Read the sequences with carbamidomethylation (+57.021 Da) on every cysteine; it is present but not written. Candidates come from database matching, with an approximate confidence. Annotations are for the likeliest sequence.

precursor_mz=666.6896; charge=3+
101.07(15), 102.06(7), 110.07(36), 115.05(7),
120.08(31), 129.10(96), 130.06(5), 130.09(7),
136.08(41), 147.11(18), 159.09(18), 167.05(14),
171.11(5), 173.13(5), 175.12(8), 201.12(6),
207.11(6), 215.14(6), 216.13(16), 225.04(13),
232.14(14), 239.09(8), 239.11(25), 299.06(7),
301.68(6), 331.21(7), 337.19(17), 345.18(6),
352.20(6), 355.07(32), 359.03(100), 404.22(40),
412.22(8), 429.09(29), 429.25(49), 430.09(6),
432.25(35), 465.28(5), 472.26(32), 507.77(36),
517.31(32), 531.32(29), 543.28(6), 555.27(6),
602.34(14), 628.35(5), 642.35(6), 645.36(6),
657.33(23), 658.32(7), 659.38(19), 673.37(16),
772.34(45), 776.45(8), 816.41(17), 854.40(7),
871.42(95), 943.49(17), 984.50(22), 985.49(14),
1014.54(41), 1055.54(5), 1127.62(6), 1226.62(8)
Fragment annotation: 129.10 -> y1-H2O, 871.42 -> y8, 429.25 -> y4, 1014.54 -> b10, 507.77 -> b10 2+, 110.07 -> H immonium, 472.26 -> b9 2+, 239.11 -> b2, 657.33 -> y6, 984.50 -> y9, 147.11 -> y1, 337.19 -> b6 2+, 943.49 -> b9, 673.37 -> b6, 602.34 -> b5, 412.22 -> y4-NH3, 1226.62 -> y12, 854.40 -> y8-NH3, 130.09 -> y1-NH3, 352.20 -> b3, 301.68 -> b5 2+, 1127.62 -> b11, 201.12 -> y2-NH3, 543.28 -> y5, 1055.54 -> y10, 465.28 -> b4
Matches:
* THLLHAVGNAIVDNNPNAK, probability 0.99
Mods: none
Calculated mass: 1997.0443 Da
Precursor error: +1.3 ppm
Explained intensity: 47%
Bonds covered: 13 of 18
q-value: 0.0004
Protein match: Chromosomal replication initiator protein DnaA (dnaA, Q9KVX6)
Protein's organism: Vibrio cholerae
Observed mass: 1997.047 Da

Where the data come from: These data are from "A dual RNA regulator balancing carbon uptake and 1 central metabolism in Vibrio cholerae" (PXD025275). Sample: Vibrio cholerae O1 biovar El Tor str. N16961. Experimental condition: material: cell lysate immunoprecipitate; genotype: wild type with empty vector control; treatment: anti-FLAG pull-down; medium: LB; time: mid-log phase. Enzymatic digestion was performed using trypsin. The mass spectrometer used was Q Exactive Plus, with HCD as the fragmentation method.